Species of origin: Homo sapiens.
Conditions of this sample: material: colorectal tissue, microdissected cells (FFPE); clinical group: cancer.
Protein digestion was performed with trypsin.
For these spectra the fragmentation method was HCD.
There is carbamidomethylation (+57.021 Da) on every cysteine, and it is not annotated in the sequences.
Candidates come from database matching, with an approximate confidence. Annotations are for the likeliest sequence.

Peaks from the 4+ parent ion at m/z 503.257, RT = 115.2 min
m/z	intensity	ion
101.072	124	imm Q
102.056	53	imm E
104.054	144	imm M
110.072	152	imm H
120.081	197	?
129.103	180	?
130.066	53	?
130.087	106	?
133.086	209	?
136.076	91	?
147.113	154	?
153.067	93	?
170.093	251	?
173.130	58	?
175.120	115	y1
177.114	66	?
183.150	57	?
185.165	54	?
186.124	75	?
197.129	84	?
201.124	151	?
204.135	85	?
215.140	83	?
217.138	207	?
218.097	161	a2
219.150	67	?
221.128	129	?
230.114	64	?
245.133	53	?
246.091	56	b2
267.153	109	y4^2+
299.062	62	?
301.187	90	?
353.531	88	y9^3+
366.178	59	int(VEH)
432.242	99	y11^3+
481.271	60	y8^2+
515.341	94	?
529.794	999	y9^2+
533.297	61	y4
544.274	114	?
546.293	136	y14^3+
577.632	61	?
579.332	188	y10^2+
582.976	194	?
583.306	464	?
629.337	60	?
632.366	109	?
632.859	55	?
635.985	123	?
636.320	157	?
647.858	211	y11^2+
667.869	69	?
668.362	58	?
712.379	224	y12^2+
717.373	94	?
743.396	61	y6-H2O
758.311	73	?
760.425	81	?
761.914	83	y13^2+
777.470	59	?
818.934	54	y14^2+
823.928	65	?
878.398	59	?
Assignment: NMQNVEHVPLSLDRAMR 99%
Molecular formula: C83H140N28O26S2 | Monoisotopic mass: 2008.9935 Da | Intensity explained: 41% | From protein: Proteasome subunit beta type-1 (PSMB1, P20618) | Order taken from the database: N1-M2, L10-D13, R14-M16